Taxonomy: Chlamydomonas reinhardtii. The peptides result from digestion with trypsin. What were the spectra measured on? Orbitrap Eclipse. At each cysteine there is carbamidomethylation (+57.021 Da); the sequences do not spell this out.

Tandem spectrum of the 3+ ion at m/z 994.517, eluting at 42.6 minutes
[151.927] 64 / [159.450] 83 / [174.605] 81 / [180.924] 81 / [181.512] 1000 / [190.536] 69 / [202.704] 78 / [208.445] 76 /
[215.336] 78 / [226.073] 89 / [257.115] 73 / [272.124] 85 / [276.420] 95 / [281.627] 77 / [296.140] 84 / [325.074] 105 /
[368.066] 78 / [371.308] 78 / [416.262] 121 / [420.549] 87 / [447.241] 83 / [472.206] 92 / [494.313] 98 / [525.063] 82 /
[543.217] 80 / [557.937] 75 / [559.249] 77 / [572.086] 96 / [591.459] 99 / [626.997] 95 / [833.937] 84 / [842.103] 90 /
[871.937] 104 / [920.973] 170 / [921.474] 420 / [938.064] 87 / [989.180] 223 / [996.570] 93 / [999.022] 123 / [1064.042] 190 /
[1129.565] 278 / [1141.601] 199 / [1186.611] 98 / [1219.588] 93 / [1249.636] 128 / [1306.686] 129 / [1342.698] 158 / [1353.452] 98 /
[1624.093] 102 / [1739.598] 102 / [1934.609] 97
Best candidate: VAEALQLMERPGVGLDEQDASGLSVLQR
Estimated confidence: toss-up, 60%
Observed mass: 2980.529 Da
Identified fragments: y3 (416.26), y18++ (920.97), y19++ (999.02), b10 (1141.60), y23++ (1249.64)